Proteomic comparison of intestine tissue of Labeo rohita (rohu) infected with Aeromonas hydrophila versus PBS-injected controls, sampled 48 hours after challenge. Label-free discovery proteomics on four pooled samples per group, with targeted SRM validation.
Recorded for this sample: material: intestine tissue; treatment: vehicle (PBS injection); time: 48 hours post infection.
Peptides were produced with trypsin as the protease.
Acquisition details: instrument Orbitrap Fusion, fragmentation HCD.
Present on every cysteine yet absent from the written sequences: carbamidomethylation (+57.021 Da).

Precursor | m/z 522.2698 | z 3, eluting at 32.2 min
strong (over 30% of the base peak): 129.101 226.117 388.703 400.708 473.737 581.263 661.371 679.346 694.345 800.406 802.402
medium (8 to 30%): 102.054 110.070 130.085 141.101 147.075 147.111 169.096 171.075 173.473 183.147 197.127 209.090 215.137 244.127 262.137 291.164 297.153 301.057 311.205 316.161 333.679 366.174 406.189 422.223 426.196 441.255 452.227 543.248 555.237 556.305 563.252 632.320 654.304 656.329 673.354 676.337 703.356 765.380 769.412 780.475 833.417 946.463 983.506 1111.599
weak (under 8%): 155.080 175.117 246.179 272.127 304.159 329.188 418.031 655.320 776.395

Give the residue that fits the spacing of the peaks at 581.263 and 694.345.
The residue mass of leucine or isoleucine (L/I) is 113.084, which matches the gap of 113.082.

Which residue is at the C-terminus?
K = lysine.

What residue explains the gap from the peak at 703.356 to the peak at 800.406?
Difference 97.050, in line with proline (P) (residue mass 97.053).

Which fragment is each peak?
147.111: y1, 246.179: y2, 632.320: y5, 703.356: y6, 800.406: y7, 400.708: y7^2, 366.174: b3, 581.263: b5, 694.345: b6, 765.380: b7, 129.101: y1-H2O, 130.085: y1-NH3, 563.252: b5-H2O, 676.337: b6-H2O, 102.054: a1, 297.153: internal-PAQ, 426.196: internal-PAQE, 555.237: internal-PAQEE, 654.304: internal-PAQEEV, 110.070: imm(H)

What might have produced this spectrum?
EVHSQLAPAQEEVK
Probability: 99%
Probable second peptide in the scan: DKPLKDVIIHDSGK [z=3] - 244.127: b2, 291.164: y3, 406.189: y4, 543.248: y5, 656.329: y6, 769.412: y7, 983.506: y9, 1111.599: y10